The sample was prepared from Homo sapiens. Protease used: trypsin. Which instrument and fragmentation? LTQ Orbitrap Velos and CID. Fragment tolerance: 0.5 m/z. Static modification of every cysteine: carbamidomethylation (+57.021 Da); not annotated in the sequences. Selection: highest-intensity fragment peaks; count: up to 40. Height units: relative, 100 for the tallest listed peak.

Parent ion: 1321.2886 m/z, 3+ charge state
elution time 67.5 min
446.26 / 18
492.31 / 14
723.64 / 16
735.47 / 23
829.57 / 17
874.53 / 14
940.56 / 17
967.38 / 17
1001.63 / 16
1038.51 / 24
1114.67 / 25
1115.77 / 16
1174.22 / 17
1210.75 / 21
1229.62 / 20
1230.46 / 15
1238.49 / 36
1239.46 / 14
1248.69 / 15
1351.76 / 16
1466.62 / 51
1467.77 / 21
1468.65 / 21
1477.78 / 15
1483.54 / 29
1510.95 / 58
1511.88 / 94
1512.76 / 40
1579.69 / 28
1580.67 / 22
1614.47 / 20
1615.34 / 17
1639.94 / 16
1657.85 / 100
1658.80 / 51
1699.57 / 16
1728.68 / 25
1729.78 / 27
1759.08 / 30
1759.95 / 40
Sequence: YRGDQDATMSILDISMMTGFAPDTDDLKQLAN(deam)GVDR [good, 85%]
Mods: deamidation on N32; Elemental formula: C166H265N45O61S3; Share of listed intensity explained: 55%; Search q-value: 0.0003; Taxon: Homo sapiens
Ions assigned:
446.26: y4
1001.63: y9
1114.67: y10
1229.62: y11
723.64: y13++
1657.85: y15
829.57: y15++
967.38: y18++
1248.69: y23++
1614.47: y30++
492.31: b4
1038.51: b9
1238.49: b11
1351.76: b12
1466.62: b13
1579.69: b14
1759.08: b32++
1115.77: y10 isotope
1230.46: y11 isotope
1239.46: b11 isotope
1467.77: b13 isotope
1580.67: b14 isotope
1658.80: y15 isotope